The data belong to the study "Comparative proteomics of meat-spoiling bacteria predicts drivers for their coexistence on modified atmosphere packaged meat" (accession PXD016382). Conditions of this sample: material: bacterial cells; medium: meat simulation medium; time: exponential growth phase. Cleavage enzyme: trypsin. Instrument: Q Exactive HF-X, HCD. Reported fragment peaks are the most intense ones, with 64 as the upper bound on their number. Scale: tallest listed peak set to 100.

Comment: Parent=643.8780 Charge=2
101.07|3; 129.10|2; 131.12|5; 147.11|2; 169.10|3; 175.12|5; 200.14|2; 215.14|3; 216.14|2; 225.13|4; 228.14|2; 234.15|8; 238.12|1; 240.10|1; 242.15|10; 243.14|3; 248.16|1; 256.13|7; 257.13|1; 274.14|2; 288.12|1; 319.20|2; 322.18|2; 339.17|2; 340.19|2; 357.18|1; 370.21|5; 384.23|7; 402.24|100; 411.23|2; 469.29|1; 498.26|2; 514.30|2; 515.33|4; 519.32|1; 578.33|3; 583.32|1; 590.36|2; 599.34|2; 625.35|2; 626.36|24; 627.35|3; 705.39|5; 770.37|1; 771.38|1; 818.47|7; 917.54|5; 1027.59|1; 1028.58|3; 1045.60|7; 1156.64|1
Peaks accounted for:
- 147.11: y1+ +K
- 248.16: y2+ +T
- 319.20: y3+ +A
- 519.32: y5+ +TV
- 590.36: y6+ +A
- 705.39: y7+ +D
- 818.47: y8+ +I
- 917.54: y9+ +V
- 1045.60: y10+ +Q
- 242.15: b2+ +IQ
- 370.21: b3+ +Q
- 129.10: y1-H2O+
- 1027.59: y10-H2O+
- 1028.58: y10-NH3+
- 514.30: y10-H2O++
- 1156.64: y11-NH3+
- 578.33: y11-H2O++
- 225.13: b2-NH3+
- 288.12: int DAT
- 101.07: immonium Q
Sequence: IQQVIDATVATK
P(correct): 0.99
Mods: none; Theoretical neutral mass: 1285.7242 Da; Bonds covered: 9 of 11; Precursor neutral mass: 1285.741 Da; Residues the ladder does not order: I1-Q2, T8-V9